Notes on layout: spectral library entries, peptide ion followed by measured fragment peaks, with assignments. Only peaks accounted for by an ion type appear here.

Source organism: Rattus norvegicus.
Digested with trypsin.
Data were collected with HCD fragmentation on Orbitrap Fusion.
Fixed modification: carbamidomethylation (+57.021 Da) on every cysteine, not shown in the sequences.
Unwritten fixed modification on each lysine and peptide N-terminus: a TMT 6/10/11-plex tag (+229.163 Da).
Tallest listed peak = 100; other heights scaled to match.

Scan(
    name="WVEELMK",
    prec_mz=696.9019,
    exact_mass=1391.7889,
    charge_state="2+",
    mzs=[159.09, 201.12, 229.12, 230.17, 358.16, 376.28, 388.25, 416.25, 487.32, 507.32, 515.32, 616.37, 620.40, 644.36, 687.90, 731.43, 745.41, 749.44, 773.40, 858.49, 860.48, 878.48, 886.49, 977.55, 1017.53],
    intensities=[3.6, 2.6, 2.5, 100.0, 2.8, 31.3, 15.7, 40.9, 7.4, 22.0, 17.5, 2.5, 16.4, 18.8, 2.7, 2.9, 8.4, 12.6, 33.1, 5.5, 3.0, 17.7, 18.8, 20.0, 6.8],
    label=["Imm-W", "internal VE-CO", "internal VE", "tag ion", "internal VEE", "y1", "a1", "b1", "a2", "y2", "b2", "a3", "y3", "b3", "parent-H2O++", "y4-H2O", "a4", "y4", "b4", "a5", "y5-H2O", "y5", "b5", "y6", "b6"]
)
Posterior probability: 0.99

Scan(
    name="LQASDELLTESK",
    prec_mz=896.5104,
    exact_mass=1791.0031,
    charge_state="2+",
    mzs=[203.07, 215.14, 230.17, 245.08, 315.26, 332.11, 343.25, 358.16, 376.28, 403.14, 443.32, 445.19, 463.31, 471.31, 514.36, 542.35, 574.34, 592.35, 629.38, 693.40, 744.41, 806.48, 845.46, 873.45, 919.57, 958.54, 986.54, 1048.61, 1099.62, 1250.67],
    intensities=[1.6, 1.5, 100.0, 2.8, 26.5, 3.7, 30.4, 1.9, 12.8, 1.8, 4.7, 1.6, 10.6, 21.8, 3.4, 7.3, 1.9, 4.4, 5.8, 6.7, 20.5, 5.2, 5.9, 19.0, 2.3, 3.4, 8.9, 2.3, 3.5, 1.9],
    label=["internal SD", "internal LT", "tag ion", "internal DE", "a1", "internal SDE", "b1", "internal DEL", "y1", "internal ASDE", "a2", "internal SDEL", "y2", "b2", "a3", "b3", "y3-H2O", "y3", "b4", "y4", "b5", "y5", "a6", "b6", "y6", "a7", "b7", "y7", "b8", "y9"]
)
Posterior probability: 0.99

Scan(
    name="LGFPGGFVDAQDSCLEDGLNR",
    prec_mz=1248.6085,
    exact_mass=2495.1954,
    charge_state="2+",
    mzs=[120.08, 155.08, 158.09, 175.12, 212.10, 230.17, 244.09, 246.13, 248.07, 272.14, 274.12, 286.14, 289.16, 315.26, 343.25, 359.17, 372.28, 400.28, 403.16, 442.24, 458.24, 459.27, 519.35, 547.34, 573.27, 574.30, 701.42, 758.44, 877.51, 905.51, 1004.59, 1045.47, 1063.48, 1119.60, 1377.61, 1378.60],
    intensities=[14.6, 3.5, 6.8, 26.0, 18.8, 100.0, 3.4, 6.4, 5.2, 17.2, 3.9, 5.1, 8.4, 32.4, 35.8, 16.9, 8.7, 65.6, 5.0, 10.6, 7.0, 91.6, 53.8, 28.2, 9.0, 7.9, 3.6, 4.4, 6.9, 4.9, 3.9, 3.8, 16.1, 4.1, 5.2, 6.8],
    label=["Imm-F", "internal PG", "y1-NH3", "y1", "internal PGG", "tag ion", "internal QD", "internal CL-CO", "internal SC", "y2-NH3", "internal CL", "internal VDA", "y2", "a1", "b1", "internal GFPG", "a2", "b2", "internal CLE", "y4-NH3", "internal PGGFV", "y4", "a3", "b3", "internal PGGFVD", "y5", "b5", "b6", "a7", "b7", "b8", "y9-H2O", "y9", "b9", "y12", "y12 M+1"]
)
Posterior probability: 0.99

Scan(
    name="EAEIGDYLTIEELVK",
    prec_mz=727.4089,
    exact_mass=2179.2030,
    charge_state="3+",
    mzs=[136.08, 187.14, 197.13, 215.14, 230.17, 231.10, 241.08, 243.13, 259.09, 286.14, 331.22, 344.18, 359.21, 360.19, 372.18, 376.28, 378.20, 430.25, 475.34, 531.30, 559.29, 588.43, 672.38, 699.46, 717.47, 729.40, 826.42, 828.50, 844.43, 846.51, 959.60, 979.49, 1007.49, 1060.65, 1120.57, 1203.61, 1221.62],
    intensities=[35.0, 12.6, 6.4, 10.9, 21.2, 2.3, 5.0, 7.4, 5.2, 3.6, 2.0, 1.9, 7.3, 5.9, 4.8, 60.3, 1.7, 4.1, 49.2, 4.4, 32.5, 20.5, 12.9, 2.6, 13.8, 7.6, 1.9, 3.6, 100.0, 16.9, 4.0, 4.9, 40.1, 2.1, 11.4, 18.9, 6.0],
    label=["Imm-Y", "internal LT-CO", "internal LT-H2O", "internal LT", "tag ion", "internal EE-CO", "internal EE-H2O", "internal EI", "internal EE", "internal IGD", "a1", "internal TIE", "b1", "internal YLT-H2O", "internal IEE", "y1", "internal YLT", "b2", "y2", "a3", "b3", "y3", "b4", "y4-H2O", "y4", "b5", "b6-H2O", "y5-H2O", "b6", "y5", "y6", "a7", "b7", "y7", "b8", "b9-H2O", "b9"]
)
Posterior probability: 0.99